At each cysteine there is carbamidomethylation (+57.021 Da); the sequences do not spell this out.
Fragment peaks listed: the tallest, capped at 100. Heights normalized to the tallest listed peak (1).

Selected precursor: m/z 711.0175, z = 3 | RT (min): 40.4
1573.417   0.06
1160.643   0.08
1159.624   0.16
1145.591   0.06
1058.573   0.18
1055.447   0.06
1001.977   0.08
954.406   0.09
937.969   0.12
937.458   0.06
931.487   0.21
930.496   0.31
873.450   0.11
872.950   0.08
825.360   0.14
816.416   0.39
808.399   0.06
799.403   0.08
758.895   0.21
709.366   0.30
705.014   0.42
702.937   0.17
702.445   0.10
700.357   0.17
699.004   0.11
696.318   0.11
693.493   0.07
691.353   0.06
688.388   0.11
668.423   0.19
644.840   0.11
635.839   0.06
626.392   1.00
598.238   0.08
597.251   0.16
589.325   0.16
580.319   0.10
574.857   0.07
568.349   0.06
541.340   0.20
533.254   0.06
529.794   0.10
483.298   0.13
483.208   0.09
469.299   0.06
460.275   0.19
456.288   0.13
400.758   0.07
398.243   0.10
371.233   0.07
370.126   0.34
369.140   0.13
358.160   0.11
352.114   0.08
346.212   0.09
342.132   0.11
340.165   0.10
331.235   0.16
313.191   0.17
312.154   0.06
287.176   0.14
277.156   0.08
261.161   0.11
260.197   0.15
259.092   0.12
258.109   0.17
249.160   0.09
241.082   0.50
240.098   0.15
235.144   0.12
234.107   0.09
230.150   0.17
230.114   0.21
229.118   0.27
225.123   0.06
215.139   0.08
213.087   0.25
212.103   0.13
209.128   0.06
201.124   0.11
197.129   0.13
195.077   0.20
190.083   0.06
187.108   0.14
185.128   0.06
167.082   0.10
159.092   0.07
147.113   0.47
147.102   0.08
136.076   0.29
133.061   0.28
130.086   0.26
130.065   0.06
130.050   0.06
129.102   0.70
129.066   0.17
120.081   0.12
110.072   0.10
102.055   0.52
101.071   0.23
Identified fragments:
- y1, 147.113
- y2, 260.197
- y3, 331.235
- y4, 460.275
- y5, 589.325
- y6, 688.388
- y8, 930.496
- y9, 1058.573
- y9++, 529.794
- y10, 1159.624
- y10++, 580.319
- y11++, 644.840
- y12++, 709.366
- y13++, 758.895
- y14++, 816.416
- y15++, 872.950
- y16++, 937.458
- y17++, 1001.977
- b2, 258.109
- y1-H2O, 129.102
- y1-NH3, 130.086
- y11-H2O++, 635.839
- y12-H2O++, 700.357
- b2-H2O, 240.098
- b2-NH3, 241.082
- b3-H2O, 369.140
- b3-NH3, 370.126
- b4-NH3, 483.208
- b5-H2O, 597.251
- b5-NH3, 598.238
- b6-H2O, 696.318
- b7-H2O, 825.360
- b8-H2O, 954.406
- b9-H2O, 1055.447
- a1, 101.071
- a2, 230.114
- p-H2O+++, 705.014
- int(AL), 185.128
- int(LD-CO), 201.124
- int(LD), 229.118
- int(TK), 230.150
- int(EE), 259.092
- int(ELD), 358.160
- Imm-E, 102.055
- y15++ isotope, 873.450
Suggested sequence: QEELDVEETKNQVEEALK
Match confidence: 99%
Modifications: none
Formula: C89H147N23O37
Theoretical neutral mass: 2130.0328 Da
Error: -1.0 ppm
Observed mass: 2130.031 Da

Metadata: For digestion, trypsin was used. Fragment spectra were generated by HCD and measured on Q Exactive HF.